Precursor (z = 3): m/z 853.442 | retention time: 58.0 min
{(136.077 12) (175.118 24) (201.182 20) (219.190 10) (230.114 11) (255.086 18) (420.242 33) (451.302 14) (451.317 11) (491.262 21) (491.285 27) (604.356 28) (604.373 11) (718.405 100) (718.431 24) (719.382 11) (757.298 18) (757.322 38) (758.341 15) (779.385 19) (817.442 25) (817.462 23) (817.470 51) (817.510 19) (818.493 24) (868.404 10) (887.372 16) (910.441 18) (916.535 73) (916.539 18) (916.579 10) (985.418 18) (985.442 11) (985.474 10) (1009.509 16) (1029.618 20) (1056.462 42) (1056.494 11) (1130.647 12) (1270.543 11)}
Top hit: (+304.21)-DAINVVLTSADVAVEGFC(+57.02)MSR, probability 0.90
Matched intensity: 45% | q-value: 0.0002
Peak labels: 175.118 = y1 | 420.242 = b1 | 491.285 = b2 | 604.356 = b3 | 718.405 = b4 | 757.322 = y6 | 817.470 = b5 | 916.539 = b6 | 985.418 = y8 | 1029.618 = b7 | 1056.462 = y9 | 1270.543 = y11

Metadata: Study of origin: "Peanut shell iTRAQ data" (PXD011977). Material from Arachis hypogaea was analysed. Experimental condition: run type: fraction series; material: shell; extract: high-pH reversed-phase peptide fraction; itraq channels: mixed treatment conditions. The digesting enzyme was trypsin. Instrument = TripleTOF 5600.